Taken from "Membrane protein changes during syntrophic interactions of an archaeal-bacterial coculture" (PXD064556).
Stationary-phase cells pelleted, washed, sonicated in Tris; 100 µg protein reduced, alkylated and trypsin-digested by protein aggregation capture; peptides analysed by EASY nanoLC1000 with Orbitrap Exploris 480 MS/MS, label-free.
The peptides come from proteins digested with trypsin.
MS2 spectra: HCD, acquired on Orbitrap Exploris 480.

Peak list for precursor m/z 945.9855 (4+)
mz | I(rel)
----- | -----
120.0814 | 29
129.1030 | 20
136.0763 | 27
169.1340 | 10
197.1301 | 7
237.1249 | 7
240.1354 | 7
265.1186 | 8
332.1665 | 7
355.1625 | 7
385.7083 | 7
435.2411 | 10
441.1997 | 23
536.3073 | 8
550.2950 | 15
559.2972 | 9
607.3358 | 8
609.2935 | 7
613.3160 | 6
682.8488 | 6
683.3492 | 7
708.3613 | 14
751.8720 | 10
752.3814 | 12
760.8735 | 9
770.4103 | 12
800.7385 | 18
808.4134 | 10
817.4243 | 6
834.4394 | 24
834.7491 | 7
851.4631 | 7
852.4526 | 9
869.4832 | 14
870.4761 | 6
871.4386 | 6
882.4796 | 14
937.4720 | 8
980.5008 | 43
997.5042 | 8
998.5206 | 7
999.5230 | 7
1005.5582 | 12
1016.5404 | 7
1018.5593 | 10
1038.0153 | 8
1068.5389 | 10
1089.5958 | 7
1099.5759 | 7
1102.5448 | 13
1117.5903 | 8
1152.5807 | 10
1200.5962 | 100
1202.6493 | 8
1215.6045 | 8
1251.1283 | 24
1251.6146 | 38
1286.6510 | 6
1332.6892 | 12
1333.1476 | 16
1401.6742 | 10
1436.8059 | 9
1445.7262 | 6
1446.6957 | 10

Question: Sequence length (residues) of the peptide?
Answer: Residues: 33.

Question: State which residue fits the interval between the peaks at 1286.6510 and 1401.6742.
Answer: Gap of 115.0232 observed, consistent with residue mass 115.0269 for aspartate (D).

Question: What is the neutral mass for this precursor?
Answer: With 1.00728 as the proton mass, (m/z − 1.00728) × 4 = 3779.913 Da.

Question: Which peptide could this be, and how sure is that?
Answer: QKDPSTLVFTYTPVEDPAVYKDAFADFQAFLEK
How sure: strong, 90%
Not ruled out: none found

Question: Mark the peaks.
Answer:
y21++: 1200.60
y17++: 980.50
immonium F: 120.08
immonium Y: 136.08
y22++: 1251.13
int PVED: 441.20
y1-H2O: 129.10
y21+++: 800.74
b10-H2O++: 550.30
b8: 869.48
y7: 882.48
y19++: 1102.54
b7-H2O: 752.38
b7: 770.41
y12: 1401.67
int PV-CO: 169.13
y9: 1068.54
b8++: 435.24
b8-NH3: 852.45
b10++: 559.30
y4: 536.31
int TY: 265.12
y5: 607.34
b10: 1117.59
y10: 1215.60
y18++: 1038.02
y8: 997.50
b9: 1016.54
int TY-CO: 237.12
a10: 1089.60
b10-H2O: 1099.58
b9-NH3: 999.52
b2-NH3: 240.14
b8-H2O: 851.46
int PVEDPA: 609.29
b9-H2O: 998.52
b7++: 385.71
b3-NH3: 355.16
b12-NH3++ iso1: 683.35
int PV: 197.13
y11: 1286.65
b12-NH3++: 682.85

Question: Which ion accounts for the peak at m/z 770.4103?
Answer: For m/z 770.4103, the assignment is b7: the first 7 residues (QKDPSTL), charge 1+.

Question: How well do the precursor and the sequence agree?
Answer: That is an error of +13.7 ppm, since the calculated m/z is 945.9725.